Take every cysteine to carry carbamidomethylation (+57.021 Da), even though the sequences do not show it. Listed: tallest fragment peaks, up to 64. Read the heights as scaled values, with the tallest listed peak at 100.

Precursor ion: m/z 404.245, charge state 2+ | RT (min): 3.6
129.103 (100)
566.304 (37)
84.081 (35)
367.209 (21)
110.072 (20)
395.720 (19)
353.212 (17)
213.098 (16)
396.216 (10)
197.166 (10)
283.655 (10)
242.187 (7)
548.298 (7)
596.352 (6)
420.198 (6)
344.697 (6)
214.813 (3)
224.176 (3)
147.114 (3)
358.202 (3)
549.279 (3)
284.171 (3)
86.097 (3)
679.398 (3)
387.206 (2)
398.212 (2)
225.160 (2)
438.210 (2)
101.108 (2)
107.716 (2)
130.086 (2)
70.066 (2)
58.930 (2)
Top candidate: KLPANHK
Confidence in the match: 99%
Modifications: none
Elemental formula: C36H62N12O9
Calculated mass: 806.4763 Da
Share of listed intensity explained: 66%
Bonds covered: 5 of 6
Peak labels: y1-H2O = 129.103, y5 = 566.304, imm(K-NH3) = 84.081, imm(H) = 110.072, y5(2+) = 283.655, b2 = 242.187, int(PANH) = 420.198, b2-H2O = 224.176, y1 = 147.114, y5-NH3 = 549.279, y2 = 284.171, imm(L/I) = 86.097, y6 = 679.398, y3 = 398.212, b2-NH3 = 225.160, a1 = 101.108, y1-NH3 = 130.086, imm(P) = 70.066

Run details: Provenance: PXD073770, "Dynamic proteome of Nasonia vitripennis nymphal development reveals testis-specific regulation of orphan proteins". The material is from Nasonia vitripennis. The enzyme used for digestion was trypsin. Recorded on Q Exactive HF.